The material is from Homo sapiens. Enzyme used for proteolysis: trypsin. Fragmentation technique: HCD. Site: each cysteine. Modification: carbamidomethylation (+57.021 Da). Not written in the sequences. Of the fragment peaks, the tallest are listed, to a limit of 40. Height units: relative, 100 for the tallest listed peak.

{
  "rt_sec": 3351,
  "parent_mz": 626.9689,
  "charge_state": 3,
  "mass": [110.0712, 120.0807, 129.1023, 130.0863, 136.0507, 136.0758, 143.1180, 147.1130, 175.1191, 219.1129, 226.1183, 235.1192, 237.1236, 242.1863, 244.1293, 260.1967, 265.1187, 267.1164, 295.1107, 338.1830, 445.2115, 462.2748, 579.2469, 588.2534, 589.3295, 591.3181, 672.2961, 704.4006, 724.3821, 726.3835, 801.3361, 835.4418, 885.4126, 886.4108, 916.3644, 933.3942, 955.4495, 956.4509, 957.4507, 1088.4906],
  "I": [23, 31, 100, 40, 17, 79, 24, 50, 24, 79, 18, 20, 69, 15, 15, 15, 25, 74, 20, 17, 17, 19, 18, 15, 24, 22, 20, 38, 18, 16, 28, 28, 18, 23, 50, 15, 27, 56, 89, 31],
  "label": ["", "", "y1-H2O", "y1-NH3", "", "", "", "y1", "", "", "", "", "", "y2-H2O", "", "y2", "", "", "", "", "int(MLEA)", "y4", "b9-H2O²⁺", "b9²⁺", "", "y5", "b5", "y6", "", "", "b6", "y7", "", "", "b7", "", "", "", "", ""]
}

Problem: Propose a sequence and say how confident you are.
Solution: QREEEEDKMLEAMIK (confidence 0.99)